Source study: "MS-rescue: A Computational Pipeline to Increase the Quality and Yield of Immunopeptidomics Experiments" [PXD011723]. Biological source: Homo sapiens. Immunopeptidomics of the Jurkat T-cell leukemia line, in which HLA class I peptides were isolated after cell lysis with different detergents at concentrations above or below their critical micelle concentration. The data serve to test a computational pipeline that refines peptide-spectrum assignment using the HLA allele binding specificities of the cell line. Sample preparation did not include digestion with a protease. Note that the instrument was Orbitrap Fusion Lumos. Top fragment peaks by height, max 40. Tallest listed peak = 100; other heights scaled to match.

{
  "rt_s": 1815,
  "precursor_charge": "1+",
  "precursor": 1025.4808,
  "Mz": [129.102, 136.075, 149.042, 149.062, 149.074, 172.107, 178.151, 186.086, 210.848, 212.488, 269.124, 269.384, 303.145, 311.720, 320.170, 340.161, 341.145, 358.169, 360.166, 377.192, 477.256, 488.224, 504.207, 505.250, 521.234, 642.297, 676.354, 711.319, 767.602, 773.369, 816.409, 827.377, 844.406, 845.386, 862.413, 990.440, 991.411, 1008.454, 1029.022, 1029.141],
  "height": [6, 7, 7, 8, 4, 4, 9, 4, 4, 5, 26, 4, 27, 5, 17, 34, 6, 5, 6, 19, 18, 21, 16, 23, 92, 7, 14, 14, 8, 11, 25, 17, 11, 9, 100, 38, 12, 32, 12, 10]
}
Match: YRGQPGNAY - 0.99
Elemental formula: C45H64N14O14; Theoretical neutral mass: 1024.4726 Da; Error: +0.9 ppm; Share of listed intensity explained: 70%; Backbone bonds with an ion: 6 of 8; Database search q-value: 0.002; Neutral mass: 1024.474 Da
Peak labels: y5+ (521.234); y8+ (862.413); b2+ (320.170); b3+ (377.192); b4+ (505.250); b7+ (773.369); b8+ (844.406); y5-NH3+ (504.207); y8-NH3+ (845.386); b4-NH3+ (488.224); b6-NH3+ (642.297); b8-NH3+ (827.377); a4+ (477.256); a8+ (816.409); prec-NH3+ (1008.454); int GQ (186.086); int PGN (269.124); int GQPG (340.161); imm. Y (136.075)